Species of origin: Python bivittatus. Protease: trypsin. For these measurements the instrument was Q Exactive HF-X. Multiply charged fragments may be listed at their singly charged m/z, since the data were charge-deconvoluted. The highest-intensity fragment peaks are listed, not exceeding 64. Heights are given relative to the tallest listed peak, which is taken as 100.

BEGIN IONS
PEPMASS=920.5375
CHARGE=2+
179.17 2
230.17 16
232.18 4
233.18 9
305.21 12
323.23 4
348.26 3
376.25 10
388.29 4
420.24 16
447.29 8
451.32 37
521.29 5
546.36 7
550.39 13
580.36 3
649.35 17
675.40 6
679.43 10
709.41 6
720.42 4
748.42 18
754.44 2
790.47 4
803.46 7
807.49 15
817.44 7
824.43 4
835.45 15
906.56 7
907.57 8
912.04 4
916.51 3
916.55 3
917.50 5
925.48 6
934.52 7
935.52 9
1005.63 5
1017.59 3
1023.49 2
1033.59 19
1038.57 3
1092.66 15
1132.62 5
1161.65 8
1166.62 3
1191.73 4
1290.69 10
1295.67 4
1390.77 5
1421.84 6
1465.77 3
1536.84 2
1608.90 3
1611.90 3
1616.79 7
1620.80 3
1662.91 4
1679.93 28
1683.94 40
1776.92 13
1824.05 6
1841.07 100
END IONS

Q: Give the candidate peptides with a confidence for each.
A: (tmtpro)-DTQVSVVQEVK(tmtpro), probability 0.99

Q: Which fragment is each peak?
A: 305.21 = tag ion | 420.24 = b1 | 451.32 = y1 | 521.29 = b2 | 550.39 = y2 | 649.35 = b3 | 679.43 = y3 | 720.42 = a4 | 748.42 = b4 | 790.47 = y4-NH3 | 807.49 = y4 | 817.44 = b5-H2O | 835.45 = b5 | 906.56 = y5 | 916.51 = b6-H2O | 934.52 = b6 | 1005.63 = y6 | 1033.59 = b7 | 1092.66 = y7 | 1161.65 = b8 | 1191.73 = y8 | 1290.69 = b9

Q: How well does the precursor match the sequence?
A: m/z (calc) = 920.5372; error = +0.3 ppm.

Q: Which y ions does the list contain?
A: y1, y2, y3, y4, y5, y6, y7 and y8.

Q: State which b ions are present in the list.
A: b1, b2, b3, b4, b5, b6, b7, b8 and b9.

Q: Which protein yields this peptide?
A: Kinectin isoform X1 (KTN1, A0A9F2NVD8), residues 856 to 866.